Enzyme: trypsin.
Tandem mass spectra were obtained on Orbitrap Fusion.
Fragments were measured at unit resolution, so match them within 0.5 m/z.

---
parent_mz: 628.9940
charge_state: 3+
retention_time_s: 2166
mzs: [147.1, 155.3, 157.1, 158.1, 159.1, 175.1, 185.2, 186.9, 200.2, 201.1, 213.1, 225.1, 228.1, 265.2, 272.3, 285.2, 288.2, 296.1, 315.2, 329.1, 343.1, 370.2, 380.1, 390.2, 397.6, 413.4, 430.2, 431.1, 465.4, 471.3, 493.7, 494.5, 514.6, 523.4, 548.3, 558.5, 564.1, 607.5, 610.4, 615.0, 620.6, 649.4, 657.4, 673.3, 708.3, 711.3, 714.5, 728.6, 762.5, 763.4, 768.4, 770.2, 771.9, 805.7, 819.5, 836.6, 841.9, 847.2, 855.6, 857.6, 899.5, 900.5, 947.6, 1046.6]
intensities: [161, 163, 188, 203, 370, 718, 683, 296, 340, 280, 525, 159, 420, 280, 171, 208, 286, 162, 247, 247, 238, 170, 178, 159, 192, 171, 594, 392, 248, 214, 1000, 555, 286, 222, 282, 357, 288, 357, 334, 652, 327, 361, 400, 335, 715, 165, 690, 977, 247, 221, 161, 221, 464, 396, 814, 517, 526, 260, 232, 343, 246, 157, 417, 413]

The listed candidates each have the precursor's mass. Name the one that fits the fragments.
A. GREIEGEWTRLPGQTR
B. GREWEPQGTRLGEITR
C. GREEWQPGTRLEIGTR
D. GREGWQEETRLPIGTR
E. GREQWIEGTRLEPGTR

E (GREQWIEGTRLEPGTR). The counts of b and y ions that match are 9 for A, 8 for B, 7 for C, 11 for D and 19 for E.

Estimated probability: 0.99
Fragment matches:
157.1  y1-H2O+
159.1  imm. W
175.1  y1+
315.2  a3+ or y3-H2O+
329.1  b5++
343.1  b3+
430.2  y4+
465.4  y8++
471.3  b4+
493.7  y9++
558.5  y10++
607.5  b10++
615.0  y11++
657.4  b5+
708.3  y12++
728.6  b12++
771.9  y13++
805.7  b14++
836.6  y14++
899.5  b7+
900.5  b7+ M+1